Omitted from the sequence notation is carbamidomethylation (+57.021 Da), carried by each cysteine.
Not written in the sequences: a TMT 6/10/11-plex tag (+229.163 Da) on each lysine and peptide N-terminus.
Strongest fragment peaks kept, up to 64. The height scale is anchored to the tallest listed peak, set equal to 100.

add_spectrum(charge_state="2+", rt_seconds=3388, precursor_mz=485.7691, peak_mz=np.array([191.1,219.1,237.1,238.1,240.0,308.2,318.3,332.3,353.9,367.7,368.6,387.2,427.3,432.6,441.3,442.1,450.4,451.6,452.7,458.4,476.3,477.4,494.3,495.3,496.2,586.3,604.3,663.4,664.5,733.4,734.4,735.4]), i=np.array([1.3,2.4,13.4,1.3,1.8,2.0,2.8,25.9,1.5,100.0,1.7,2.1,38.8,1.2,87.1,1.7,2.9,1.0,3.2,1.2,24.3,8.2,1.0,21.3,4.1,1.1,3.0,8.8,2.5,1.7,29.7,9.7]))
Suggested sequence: HQPAAFA
Assignment confidence: very strong
Modifications: only the fixed ones; Formula: C42[13C]4H68N11[15N]O11; Calculated monoisotopic mass: 969.5235 Da; Bond coverage: 5 of 6; Source protein: GTP cyclohydrolase 1 (folE, Q54769); Location: 207-213; Taxon: Synechococcus elongatus; Observed mass: 969.524 Da; Residues the ladder does not order: P3-A4
Identified fragments:
219.1  y2-H2O
237.1  y2
308.2  y3
332.3  b4++
367.7  b5++
441.3  b6++
476.3  y5
477.4  y5 M+1
495.3  b2
496.2  b2 M+1
604.3  y6
663.4  b4
664.5  b4 M+1
734.4  b5
735.4  b5 M+1

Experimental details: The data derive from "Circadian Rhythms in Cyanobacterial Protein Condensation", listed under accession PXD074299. The sample material stems from Synechococcus elongatus PCC 7942 = FACHB-805. The sample: strain: PCC 7942; time: dusk; extract: insoluble pellet fraction. Protein cleavage by trypsin. Acquisition details: instrument Orbitrap Fusion Lumos, fragmentation CID. Expect fragment mass errors of up to 0.5 m/z.